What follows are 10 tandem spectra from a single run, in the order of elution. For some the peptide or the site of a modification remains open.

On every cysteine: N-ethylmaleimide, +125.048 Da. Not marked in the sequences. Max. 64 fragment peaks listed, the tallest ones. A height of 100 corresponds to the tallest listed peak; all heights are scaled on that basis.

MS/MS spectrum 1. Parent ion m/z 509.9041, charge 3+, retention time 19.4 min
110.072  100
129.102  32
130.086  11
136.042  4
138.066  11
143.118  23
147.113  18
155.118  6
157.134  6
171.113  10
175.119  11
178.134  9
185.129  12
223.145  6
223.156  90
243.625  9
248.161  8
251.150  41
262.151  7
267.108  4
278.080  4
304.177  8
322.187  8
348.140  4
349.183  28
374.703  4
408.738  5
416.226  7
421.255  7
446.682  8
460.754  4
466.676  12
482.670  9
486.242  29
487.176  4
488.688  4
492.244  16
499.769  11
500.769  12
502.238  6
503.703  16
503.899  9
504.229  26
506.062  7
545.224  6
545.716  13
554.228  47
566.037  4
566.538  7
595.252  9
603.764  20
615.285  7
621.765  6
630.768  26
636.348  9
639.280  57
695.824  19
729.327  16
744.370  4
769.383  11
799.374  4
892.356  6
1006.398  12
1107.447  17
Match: HIAVTNM(diox)NEHSSR (0.90)
Explained intensity: 75%
Bonds covered: 12 of 12
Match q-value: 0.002
Peaks accounted for: 110.072 [Imm-H] | 143.118 [internal AV-CO] | 157.134 [internal IA-CO] | 171.113 [internal AV] | 175.119 [y1] | 185.129 [internal IA] | 223.156 [a2] | 243.625 [y4²⁺] | 251.150 [b2] | 262.151 [y2] | 267.108 [internal EH] | 278.080 [internal NM(diox)] | 304.177 [b3-H2O] | 322.187 [b3] | 349.183 [y3] | 421.255 [b4] | 446.682 [y7²⁺] | 486.242 [y4] | 503.703 [y8²⁺] | 503.899 [precursor-H2O³⁺] | 504.229 [precursor-NH3³⁺] | 545.224 [y9-H2O²⁺] | 545.716 [y9-NH3²⁺] | 554.228 [y9²⁺] | 595.252 [y10-NH3²⁺] | 603.764 [y10²⁺] | 615.285 [y5] | 630.768 [y11-NH3²⁺] | 636.348 [b6] | 639.280 [y11²⁺] | 695.824 [y12²⁺] | 729.327 [y6] | 799.374 [b7] | 892.356 [y7] | 1006.398 [y8] | 1107.447 [y9]

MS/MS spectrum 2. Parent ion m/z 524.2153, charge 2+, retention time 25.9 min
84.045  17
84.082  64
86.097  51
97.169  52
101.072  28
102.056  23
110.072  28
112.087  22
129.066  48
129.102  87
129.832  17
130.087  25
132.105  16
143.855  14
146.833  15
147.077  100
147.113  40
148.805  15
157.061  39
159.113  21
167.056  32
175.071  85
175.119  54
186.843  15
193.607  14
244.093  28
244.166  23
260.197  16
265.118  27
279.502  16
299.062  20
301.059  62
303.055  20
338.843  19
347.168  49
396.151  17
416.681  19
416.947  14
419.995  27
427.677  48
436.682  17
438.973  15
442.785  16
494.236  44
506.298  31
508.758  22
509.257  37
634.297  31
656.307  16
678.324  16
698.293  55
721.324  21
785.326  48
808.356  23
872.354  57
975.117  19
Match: SSSSGM(ox)FGDR as its M+1 isotope (0.99)
Explained intensity: 40%
Bonds covered: 6 of 9
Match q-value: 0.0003
Peaks accounted for: 112.087 [Imm-R-NH3] | 147.077 [a2] | 157.061 [b2-H2O] | 175.071 [b2] | 175.119 [y1] | 244.093 [b3-H2O] | 347.168 [y3] | 427.677 [y8-H2O²⁺] | 436.682 [y8²⁺] | 494.236 [y4] | 634.297 [y6-CH4SO] | 698.293 [y6] | 721.324 [y7-CH4SO] | 785.326 [y7] | 808.356 [y8-CH4SO] | 872.354 [y8]

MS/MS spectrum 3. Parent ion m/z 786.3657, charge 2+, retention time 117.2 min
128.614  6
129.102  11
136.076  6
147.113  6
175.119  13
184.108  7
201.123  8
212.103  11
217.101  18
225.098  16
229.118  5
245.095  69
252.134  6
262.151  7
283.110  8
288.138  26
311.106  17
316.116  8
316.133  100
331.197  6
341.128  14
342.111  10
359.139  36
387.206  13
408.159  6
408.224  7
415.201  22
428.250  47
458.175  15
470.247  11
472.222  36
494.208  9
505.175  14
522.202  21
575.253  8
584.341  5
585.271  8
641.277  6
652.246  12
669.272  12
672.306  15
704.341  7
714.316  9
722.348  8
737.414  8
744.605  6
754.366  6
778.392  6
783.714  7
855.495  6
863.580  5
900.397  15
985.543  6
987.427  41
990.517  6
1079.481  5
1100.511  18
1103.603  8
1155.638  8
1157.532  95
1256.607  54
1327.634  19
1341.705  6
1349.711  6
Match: (+26)-M(ox)AAVGLSWEDAHSR (0.85)
Explained intensity: 60%
Bonds covered: 11 of 13
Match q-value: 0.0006
Peaks accounted for: 175.119 [y1] | 201.123 [internal LS] | 217.101 [a2] | 225.098 [internal HS] | 245.095 [b2] | 252.134 [b3-CH4SO] | 262.151 [y2] | 288.138 [a3] | 316.116 [internal EDA] | 316.133 [b3] | 387.206 [a4] | 408.224 [b5-CH4SO] | 415.201 [b4] | 470.247 [y4] | 472.222 [b5] | 585.271 [y5] | 714.316 [y6] | 754.366 [precursor-CH4SO²⁺] | 900.397 [y7] | 987.427 [y8] | 1100.511 [y9] | 1157.532 [y10] | 1256.607 [y11] | 1327.634 [y12]

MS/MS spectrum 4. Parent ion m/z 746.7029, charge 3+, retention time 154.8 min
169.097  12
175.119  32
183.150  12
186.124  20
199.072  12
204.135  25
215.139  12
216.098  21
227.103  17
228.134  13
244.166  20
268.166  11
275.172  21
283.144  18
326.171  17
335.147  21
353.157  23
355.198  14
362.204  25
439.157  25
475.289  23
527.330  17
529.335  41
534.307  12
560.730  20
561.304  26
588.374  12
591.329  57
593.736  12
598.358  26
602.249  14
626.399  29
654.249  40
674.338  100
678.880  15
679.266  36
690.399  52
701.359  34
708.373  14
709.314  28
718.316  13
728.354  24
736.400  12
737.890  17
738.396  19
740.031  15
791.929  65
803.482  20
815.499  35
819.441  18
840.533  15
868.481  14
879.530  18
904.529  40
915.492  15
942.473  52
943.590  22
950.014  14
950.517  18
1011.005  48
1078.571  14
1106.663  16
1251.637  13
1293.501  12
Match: SQHGEDPESYYKNLILSAGK as its M+2 isotope (0.99)
Explained intensity: 42%
Bonds covered: 12 of 19
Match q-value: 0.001
Peaks accounted for: 186.124 [y2-H2O] | 199.072 [b2-NH3] | 204.135 [y2] | 216.098 [b2] | 275.172 [y3] | 335.147 [b3-H2O] | 353.157 [b3] | 362.204 [y4] | 439.157 [internal HGED] | 475.289 [y5] | 588.374 [y6] | 654.249 [b6] | 674.338 [y18³⁺] | 678.880 [y12²⁺] | 740.031 [precursor-H2O³⁺] | 791.929 [y14²⁺] | 815.499 [y8] | 942.473 [y17²⁺] | 943.590 [y9] | 1011.005 [y18²⁺] | 1106.663 [y10] | 1293.501 [b11]

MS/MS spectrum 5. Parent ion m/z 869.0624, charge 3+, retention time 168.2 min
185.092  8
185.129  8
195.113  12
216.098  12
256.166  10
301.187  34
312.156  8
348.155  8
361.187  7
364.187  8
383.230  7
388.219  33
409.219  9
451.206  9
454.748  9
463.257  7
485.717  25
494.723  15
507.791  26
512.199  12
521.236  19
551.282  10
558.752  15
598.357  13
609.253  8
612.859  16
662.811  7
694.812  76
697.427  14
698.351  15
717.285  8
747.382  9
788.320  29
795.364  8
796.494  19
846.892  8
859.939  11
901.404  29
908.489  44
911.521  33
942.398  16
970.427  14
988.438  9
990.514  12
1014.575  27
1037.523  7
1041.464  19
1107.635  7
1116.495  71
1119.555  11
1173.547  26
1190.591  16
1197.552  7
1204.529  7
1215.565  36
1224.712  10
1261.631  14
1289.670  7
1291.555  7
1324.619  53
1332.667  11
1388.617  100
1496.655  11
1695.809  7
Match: HSYVDDALSAGVPSYVM(ox)QEEFSR as its M+2 isotope (0.99)
Explained intensity: 54%
Bonds covered: 12 of 22
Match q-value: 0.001
Peaks accounted for: 185.092 [internal PS] | 185.129 [internal AL] | 216.098 [internal SAG] | 348.155 [internal PSY] | 409.219 [y3] | 451.206 [b8²⁺] | 485.717 [b9-H2O²⁺] | 494.723 [b9²⁺] | 521.236 [y8²⁺] | 558.752 [b11²⁺] | 662.811 [y11-CH4SO²⁺] | 694.812 [y11²⁺] | 717.285 [b6] | 788.320 [b7] | 795.364 [y6] | 901.404 [b8] | 942.398 [y7] | 970.427 [b9-H2O] | 988.438 [b9] | 1041.464 [y8] | 1116.495 [b11] | 1197.552 [b12-H2O] | 1204.529 [y9] | 1215.565 [b12] | 1291.555 [y10] | 1324.619 [y11-CH4SO] | 1388.617 [y11]

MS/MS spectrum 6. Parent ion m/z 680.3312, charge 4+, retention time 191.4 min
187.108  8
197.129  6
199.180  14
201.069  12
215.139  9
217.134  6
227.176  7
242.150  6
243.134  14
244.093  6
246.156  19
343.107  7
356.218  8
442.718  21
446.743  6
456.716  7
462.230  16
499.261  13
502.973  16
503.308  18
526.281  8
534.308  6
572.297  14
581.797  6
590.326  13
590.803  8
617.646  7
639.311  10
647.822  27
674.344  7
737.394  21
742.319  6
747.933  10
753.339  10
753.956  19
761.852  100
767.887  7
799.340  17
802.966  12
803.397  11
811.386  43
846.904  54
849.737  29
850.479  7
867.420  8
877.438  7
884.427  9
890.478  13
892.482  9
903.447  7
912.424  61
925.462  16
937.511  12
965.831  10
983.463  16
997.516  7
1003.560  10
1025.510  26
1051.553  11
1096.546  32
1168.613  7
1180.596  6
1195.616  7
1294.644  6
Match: GLCDRELIAVCNENSLFKSEAR as its M+1 isotope (0.99)
Explained intensity: 68%
Bonds covered: 15 of 21
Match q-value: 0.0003
Peaks accounted for: 199.180 [internal LI-CO] | 215.139 [internal EL-CO] | 227.176 [internal LI] | 243.134 [internal EL] | 244.093 [internal NE] | 246.156 [y2] | 343.107 [internal CN] | 356.218 [internal ELI] | 456.716 [b7²⁺] | 462.230 [y4] | 526.281 [y9²⁺] | 581.797 [y10-H2O²⁺] | 590.326 [y5] | 590.803 [y10²⁺] | 639.311 [y11-NH3²⁺] | 647.822 [y11²⁺] | 737.394 [y6] | 753.339 [y12-NH3²⁺] | 761.852 [y12²⁺] | 799.340 [b6] | 811.386 [y13²⁺] | 846.904 [y14²⁺] | 849.737 [y20³⁺] | 850.479 [y7] | 884.427 [a7] | 903.447 [y15²⁺] | 912.424 [b7] | 937.511 [y8] | 997.516 [a8] | 1025.510 [b8] | 1051.553 [y9] | 1096.546 [b9] | 1180.596 [y10] | 1195.616 [b10] | 1294.644 [y11]

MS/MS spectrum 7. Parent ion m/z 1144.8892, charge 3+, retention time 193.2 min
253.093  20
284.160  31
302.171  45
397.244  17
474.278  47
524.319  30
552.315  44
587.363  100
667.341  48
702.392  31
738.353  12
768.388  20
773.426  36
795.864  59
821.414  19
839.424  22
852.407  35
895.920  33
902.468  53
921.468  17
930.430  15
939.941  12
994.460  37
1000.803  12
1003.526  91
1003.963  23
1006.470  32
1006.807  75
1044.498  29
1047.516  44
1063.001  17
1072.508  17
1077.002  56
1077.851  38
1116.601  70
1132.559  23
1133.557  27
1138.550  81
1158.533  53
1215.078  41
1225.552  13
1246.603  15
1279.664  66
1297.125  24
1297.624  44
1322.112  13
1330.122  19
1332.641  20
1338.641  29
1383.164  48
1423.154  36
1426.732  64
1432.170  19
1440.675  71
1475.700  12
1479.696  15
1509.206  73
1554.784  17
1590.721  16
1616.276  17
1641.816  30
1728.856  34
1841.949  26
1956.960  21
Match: SITLHDTATCGLHDLSSQFYLTEADIGKNR as its M+1 isotope (0.99)
Explained intensity: 89%
Bonds covered: 25 of 29
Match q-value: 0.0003
Peaks accounted for: 253.093 [internal HD] | 284.160 [b3-H2O] | 302.171 [b3] | 397.244 [b4-H2O] | 474.278 [y4] | 524.319 [a5] | 552.315 [b5] | 587.363 [y5] | 667.341 [b6] | 702.392 [y6] | 738.353 [b13²⁺] | 768.388 [b7] | 773.426 [y7] | 795.864 [b14²⁺] | 821.414 [y14²⁺] | 839.424 [b8] | 852.407 [b15²⁺] | 895.920 [b16²⁺] | 902.468 [y8] | 921.468 [y16²⁺] | 930.430 [b17-H2O²⁺] | 994.460 [b18-H2O²⁺] | 1003.526 [y9] | 1047.516 [y18²⁺] | 1077.002 [b19²⁺] | 1077.851 [y28³⁺] | 1116.601 [y10] | 1132.559 [y20²⁺] | 1138.550 [precursor-H2O³⁺] | 1158.533 [b20²⁺] | 1215.078 [b21²⁺] | 1225.552 [b11] | 1246.603 [y21²⁺] | 1279.664 [y11] | 1297.125 [y22²⁺] | 1297.624 [y22²⁺+i] | 1330.122 [b23²⁺] | 1332.641 [y23²⁺] | 1338.641 [b12] | 1383.164 [y24²⁺] | 1423.154 [b25²⁺] | 1426.732 [y12] | 1432.170 [y25-NH3²⁺] | 1440.675 [y25²⁺] | 1475.700 [b13] | 1479.696 [b26²⁺] | 1509.206 [y26²⁺] | 1554.784 [y13] | 1590.721 [b14] | 1616.276 [y28²⁺] | 1641.816 [y14] | 1728.856 [y15] | 1841.949 [y16] | 1956.960 [y17]

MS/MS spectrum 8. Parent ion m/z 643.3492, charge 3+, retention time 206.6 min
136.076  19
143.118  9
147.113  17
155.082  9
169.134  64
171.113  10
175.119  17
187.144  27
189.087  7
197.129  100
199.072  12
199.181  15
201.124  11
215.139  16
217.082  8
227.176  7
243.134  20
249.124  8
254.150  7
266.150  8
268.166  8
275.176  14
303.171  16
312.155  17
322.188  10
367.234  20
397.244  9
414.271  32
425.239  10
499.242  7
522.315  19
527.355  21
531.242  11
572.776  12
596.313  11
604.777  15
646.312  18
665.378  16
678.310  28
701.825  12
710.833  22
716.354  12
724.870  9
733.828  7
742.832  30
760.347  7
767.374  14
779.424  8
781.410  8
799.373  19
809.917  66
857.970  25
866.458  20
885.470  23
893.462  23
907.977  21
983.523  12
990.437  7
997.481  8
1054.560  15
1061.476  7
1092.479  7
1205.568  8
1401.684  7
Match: (+26)-IGIGIQEHACIDLPGIK (0.60)
Peaks accounted for: 147.113 [y1] | 169.134 [a2] | 197.129 [b2] | 268.166 [internal LPG] | 367.234 [b4] | 397.244 [y4-NH3] | 414.271 [y4] | 527.355 [y5] | 596.313 [y10²⁺] | 716.354 [y12-NH3²⁺] | 724.870 [y12²⁺] | 781.410 [y13²⁺] | 809.917 [y14²⁺] | 866.458 [y15²⁺] | 983.523 [y8] | 1054.560 [y9] | 1401.684 [b12]

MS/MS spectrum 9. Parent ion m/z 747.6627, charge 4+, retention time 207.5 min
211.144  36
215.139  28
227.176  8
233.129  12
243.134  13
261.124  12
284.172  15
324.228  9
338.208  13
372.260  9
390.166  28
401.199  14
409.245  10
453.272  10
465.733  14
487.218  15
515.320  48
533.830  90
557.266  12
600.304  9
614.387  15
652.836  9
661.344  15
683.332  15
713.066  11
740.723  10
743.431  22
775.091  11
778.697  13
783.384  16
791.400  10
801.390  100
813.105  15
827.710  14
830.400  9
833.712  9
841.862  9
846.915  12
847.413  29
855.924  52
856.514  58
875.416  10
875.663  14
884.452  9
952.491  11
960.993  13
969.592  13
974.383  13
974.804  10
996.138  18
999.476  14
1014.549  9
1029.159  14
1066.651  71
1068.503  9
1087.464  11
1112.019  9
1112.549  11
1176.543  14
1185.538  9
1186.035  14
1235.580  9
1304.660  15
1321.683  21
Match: QKYGLKDEM(ox)VLPYEPIPIIEVPTLGK as its M+1 isotope (0.90)
Explained intensity: 56%
Bonds covered: 9 of 25
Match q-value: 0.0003
Peaks accounted for: 211.144 [internal LP] | 215.139 [internal TL] | 227.176 [internal II] | 233.129 [internal PY-CO] | 243.134 [internal IE] | 261.124 [internal PY] | 324.228 [internal IPI] | 390.166 [internal PYE] | 453.272 [internal PIIE] | 487.218 [internal PYEP] | 515.320 [y5] | 533.830 [y10²⁺] | 600.304 [internal PYEPI] | 614.387 [y6] | 652.836 [b11-NH3²⁺] | 661.344 [b11²⁺] | 743.431 [y7] | 791.400 [b13²⁺] | 846.915 [b14-H2O²⁺] | 847.413 [b14-NH3²⁺] | 855.924 [b14²⁺] | 856.514 [y8] | 960.993 [b16²⁺] | 969.592 [y9] | 1066.651 [y10] | 1304.660 [b11-NH3] | 1321.683 [b11]

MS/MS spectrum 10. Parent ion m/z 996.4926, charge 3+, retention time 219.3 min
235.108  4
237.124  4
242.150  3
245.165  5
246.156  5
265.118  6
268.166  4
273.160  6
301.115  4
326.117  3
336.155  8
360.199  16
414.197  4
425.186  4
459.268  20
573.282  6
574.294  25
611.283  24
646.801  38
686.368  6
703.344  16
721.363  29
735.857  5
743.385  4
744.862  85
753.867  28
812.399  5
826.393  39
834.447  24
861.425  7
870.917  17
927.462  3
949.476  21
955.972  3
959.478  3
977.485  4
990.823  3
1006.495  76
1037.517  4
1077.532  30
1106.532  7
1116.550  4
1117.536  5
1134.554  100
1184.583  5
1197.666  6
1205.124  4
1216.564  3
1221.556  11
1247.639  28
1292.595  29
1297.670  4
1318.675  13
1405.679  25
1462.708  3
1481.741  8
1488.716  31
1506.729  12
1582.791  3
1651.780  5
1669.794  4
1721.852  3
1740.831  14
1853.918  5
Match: no reliable match

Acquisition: The sample originates from Drosophila melanogaster. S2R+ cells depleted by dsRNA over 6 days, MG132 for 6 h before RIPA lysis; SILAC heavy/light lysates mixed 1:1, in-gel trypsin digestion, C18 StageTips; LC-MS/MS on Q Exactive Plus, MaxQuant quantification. Conditions of this sample: strain: S2R+; material: cells; genotype: control knockdown (lacZ dsRNA). Digestion was done with trypsin. The instrument in this experiment was Q Exactive Plus; ions were fragmented by HCD.